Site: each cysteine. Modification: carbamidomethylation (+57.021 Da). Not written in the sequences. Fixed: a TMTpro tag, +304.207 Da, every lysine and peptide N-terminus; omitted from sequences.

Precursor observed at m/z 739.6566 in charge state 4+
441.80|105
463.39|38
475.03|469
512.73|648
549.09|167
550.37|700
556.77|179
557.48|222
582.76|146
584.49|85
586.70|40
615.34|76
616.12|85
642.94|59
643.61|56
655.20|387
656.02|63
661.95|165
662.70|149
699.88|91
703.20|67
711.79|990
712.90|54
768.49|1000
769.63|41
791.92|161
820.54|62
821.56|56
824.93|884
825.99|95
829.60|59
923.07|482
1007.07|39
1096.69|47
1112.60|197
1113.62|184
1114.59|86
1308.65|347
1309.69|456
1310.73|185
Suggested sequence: HIADLAGNPEVILPVPAFNVINGGSH [highly likely, 85%]
Molecular formula: C128[13C]7H212N34[15N]2O38
Calculated monoisotopic mass: 2954.5939 Da
Mass error: +1.2 ppm
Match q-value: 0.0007
Observed mass: 2954.597 Da
Specificity: one end was not made by the enzyme
Fragment annotation:
m/z 584.49: y6
m/z 1112.60: y11
m/z 556.77: y11^2
m/z 1308.65: y13
m/z 655.20: y13^2
m/z 463.39: b6^2
m/z 1096.69: b8
m/z 549.09: b8^2
m/z 661.95: b10^2
m/z 824.93: b13^2
m/z 711.79: y14^2 or b11^2

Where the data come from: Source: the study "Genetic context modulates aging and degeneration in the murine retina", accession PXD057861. Sample from Mus musculus. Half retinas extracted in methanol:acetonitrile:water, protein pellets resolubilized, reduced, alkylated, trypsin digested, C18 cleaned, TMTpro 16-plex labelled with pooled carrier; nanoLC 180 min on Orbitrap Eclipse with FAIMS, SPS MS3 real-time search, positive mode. Sample details: material: retina; mixed conditions: nine mouse strains at 4, 12 and 18 months, both sexes, plus pooled carrier channel. enzyme=trypsin. Spectra from Orbitrap Eclipse, fragmentation method CID. Fragment tolerance: 0.5 m/z.